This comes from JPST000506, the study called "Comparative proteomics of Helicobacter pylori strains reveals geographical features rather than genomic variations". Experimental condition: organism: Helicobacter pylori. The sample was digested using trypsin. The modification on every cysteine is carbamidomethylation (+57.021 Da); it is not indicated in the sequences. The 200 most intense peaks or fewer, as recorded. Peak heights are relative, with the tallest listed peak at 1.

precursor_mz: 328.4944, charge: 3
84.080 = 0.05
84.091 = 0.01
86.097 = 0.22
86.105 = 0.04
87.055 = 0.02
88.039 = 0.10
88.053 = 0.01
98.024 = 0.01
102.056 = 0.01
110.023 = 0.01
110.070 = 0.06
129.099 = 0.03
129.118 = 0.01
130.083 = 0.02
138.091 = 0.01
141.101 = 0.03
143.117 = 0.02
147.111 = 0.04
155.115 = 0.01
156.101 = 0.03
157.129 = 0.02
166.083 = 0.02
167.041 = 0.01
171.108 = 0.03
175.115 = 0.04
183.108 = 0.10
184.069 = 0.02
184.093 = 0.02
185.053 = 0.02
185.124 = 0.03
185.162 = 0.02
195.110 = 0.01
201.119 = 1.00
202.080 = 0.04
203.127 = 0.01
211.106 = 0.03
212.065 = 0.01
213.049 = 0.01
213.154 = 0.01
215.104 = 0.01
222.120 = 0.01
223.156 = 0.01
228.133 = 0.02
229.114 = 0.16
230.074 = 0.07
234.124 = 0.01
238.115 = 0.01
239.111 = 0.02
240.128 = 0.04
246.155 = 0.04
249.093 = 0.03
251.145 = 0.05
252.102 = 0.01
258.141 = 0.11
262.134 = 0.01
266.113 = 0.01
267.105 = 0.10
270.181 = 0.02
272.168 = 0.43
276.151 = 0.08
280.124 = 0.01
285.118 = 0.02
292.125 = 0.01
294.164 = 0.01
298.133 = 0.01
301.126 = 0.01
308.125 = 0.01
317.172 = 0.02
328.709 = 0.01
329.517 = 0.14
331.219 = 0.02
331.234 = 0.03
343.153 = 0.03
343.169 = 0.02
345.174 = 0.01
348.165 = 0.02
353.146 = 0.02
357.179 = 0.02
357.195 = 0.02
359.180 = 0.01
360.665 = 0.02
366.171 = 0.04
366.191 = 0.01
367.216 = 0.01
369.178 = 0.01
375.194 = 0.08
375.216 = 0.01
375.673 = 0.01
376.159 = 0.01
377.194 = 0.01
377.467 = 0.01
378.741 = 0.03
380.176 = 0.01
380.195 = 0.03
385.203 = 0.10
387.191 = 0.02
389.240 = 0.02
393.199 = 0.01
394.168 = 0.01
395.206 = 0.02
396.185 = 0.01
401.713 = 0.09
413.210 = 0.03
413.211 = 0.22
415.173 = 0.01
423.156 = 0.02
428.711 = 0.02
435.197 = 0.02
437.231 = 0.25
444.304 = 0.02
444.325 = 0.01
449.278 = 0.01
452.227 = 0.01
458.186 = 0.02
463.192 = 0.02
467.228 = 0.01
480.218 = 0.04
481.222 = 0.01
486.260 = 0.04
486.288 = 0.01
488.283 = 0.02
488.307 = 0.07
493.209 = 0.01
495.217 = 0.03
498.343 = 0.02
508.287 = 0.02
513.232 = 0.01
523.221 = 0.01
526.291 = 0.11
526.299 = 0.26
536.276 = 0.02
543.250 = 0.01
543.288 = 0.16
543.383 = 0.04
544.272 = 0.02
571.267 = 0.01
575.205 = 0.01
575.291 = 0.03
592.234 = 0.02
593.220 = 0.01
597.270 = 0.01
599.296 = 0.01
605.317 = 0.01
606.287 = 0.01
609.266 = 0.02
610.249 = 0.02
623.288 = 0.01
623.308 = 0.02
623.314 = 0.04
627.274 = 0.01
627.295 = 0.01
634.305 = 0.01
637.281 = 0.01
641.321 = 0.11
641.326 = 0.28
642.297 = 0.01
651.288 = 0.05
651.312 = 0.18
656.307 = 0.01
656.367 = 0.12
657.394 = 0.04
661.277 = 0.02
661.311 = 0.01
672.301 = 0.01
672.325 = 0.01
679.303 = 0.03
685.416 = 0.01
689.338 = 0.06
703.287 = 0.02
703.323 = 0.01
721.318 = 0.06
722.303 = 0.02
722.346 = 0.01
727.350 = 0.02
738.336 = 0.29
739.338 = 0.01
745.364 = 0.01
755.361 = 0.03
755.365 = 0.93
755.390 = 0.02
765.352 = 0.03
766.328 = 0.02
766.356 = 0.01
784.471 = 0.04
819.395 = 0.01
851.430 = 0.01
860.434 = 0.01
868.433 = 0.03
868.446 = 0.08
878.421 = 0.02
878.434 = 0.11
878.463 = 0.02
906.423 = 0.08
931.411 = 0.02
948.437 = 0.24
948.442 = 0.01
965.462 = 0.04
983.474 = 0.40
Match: DLNDLHEK 99%
PTMs: none
Molecular formula: C41H66N12O16
Mass error: -10.8 ppm
Cleavages seen: 7 of 7
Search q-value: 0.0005
Precursor neutral mass: 982.461 Da
Fragment assignments: 147.111 = y1, 276.151 = y2, 413.211 = y3, 526.299 = y4, 641.326 = y5, 755.365 = y6, 868.446 = y7, 229.114 = b2, 343.153 = b3, 458.186 = b4, 571.267 = b5, 258.141 = y2-H2O, 395.206 = y3-H2O, 396.185 = y3-NH3, 508.287 = y4-H2O, 623.314 = y5-H2O, 738.336 = y6-NH3, 369.178 = y6-H2O^2+, 851.430 = y7-NH3, 211.106 = b2-H2O, 88.039 = a1, 201.119 = a2, 983.474 = precursor, 480.218 = internal-NDLH, 495.217 = internal-DLHE, 84.080 = Imm-K-NH3, 86.097 = Imm-L/I, 87.055 = Imm-N, 110.070 = Imm-H, 481.222 = internal-NDLH M+1, 739.338 = y6-NH3 M+1